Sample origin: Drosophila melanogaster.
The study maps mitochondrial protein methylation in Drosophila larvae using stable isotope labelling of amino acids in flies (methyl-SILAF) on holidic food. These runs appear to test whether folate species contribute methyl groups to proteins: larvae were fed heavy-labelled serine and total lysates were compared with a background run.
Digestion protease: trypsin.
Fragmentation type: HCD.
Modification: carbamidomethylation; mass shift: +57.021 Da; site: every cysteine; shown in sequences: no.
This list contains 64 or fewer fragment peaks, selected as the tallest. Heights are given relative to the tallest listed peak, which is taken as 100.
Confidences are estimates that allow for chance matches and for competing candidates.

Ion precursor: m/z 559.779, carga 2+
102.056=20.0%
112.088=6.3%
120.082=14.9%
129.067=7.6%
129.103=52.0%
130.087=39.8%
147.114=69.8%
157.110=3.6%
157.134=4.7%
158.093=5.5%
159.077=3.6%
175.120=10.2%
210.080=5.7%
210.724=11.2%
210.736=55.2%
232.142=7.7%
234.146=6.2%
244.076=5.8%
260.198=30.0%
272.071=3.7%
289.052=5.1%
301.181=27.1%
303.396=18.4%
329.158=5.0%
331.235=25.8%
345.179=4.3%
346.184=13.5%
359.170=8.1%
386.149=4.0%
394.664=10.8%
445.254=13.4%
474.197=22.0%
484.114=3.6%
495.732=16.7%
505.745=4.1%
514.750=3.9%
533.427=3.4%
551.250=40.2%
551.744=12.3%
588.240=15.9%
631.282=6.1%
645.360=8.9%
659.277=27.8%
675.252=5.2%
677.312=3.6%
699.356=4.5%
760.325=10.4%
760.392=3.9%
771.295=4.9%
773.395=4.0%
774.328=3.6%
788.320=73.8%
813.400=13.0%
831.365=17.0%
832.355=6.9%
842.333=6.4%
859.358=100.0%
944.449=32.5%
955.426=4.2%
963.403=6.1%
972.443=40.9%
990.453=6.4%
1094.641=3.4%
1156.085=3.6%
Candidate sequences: {"RSDDNAEALK": "near certain, 99%"}
Modified residues: none | Chemical formula: C44H75N15O19 | Calculated mass: 1117.5364 Da | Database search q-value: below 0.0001 | Protein match: Adenylate kinase 2 (Ak2, Q9U915) | Species: Drosophila melanogaster | Precursor neutral mass: 1117.543 Da | Order not fixed by the main ion series: R1-D3
What each peak is: {"102.056": "immonium E", "112.088": "immonium R-NH3", "129.103": "y1-H2O", "130.087": "y1-NH3", "147.114": "y1", "260.198": "y2", "331.235": "y3", "359.170": "b3", "386.149": "b7-NH3^2+", "394.664": "b7^2+", "474.197": "b4", "588.240": "b5", "631.282": "a6", "645.360": "y6", "659.277": "b6", "760.325": "a7", "760.392": "y7", "771.295": "b7-NH3", "788.320": "b7", "831.365": "a8", "842.333": "b8-NH3", "859.358": "b8", "944.449": "a9", "972.443": "b9"}